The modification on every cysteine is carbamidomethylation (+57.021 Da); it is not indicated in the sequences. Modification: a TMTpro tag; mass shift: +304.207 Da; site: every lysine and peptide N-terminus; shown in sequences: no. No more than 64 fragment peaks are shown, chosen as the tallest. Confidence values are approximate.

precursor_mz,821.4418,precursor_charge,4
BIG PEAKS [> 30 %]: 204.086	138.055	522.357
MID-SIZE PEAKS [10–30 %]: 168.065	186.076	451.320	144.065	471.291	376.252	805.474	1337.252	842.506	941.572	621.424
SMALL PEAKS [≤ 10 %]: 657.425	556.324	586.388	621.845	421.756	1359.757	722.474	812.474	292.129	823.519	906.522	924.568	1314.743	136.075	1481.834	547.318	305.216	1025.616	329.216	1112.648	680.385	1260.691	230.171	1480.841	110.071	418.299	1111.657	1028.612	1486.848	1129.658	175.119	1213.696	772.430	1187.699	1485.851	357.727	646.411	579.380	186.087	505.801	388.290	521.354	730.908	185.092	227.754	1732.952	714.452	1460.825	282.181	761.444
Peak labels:
451.320 → y1 +K
522.357 → y2 +A
621.424 → y3 +V
722.474 → y4 +T
823.519 → y5 +T
924.568 → y6 +T
1025.616 → y7 +T
1112.648 → y8 +S
1213.696 → y9 +T
1314.743 → y10 +T
376.252 → b1 +A
586.388 → b3 +PL
657.425 → b4 +A
714.452 → b5 +G
842.506 → b6 +Q
941.572 → b7 +V
1028.612 → b8 +S
1129.658 → b9 +T
1260.691 → b10 +M
1359.757 → b11 +V
138.055 → HexNAc fragment oxonium
144.065 → HexNAc fragment oxonium
168.065 → HexNAc-2H2O oxonium
186.076 → HexNAc-H2O oxonium
204.086 → HexNAc oxonium
1337.252 → Y0++
186.087 → internal GQ
282.181 → internal PLA
305.216 → cleaved tag
Top candidate: APLAGQVSTMVTTSTTTTVAK and O-linked sugar of composition HexNAc3 (+609.238 Da), position not fixed by the fragments - 0.90
Observed mass: 3281.738 Da

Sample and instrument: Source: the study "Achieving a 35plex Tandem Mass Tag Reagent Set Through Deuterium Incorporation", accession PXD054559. Source organism: Homo sapiens. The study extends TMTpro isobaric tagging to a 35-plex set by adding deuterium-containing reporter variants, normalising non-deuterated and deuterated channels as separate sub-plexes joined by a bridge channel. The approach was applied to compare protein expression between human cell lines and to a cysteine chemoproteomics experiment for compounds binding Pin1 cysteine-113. Sample conditions: material: cells. Digestion enzyme: trypsin. Note that fragmentation was by HCD.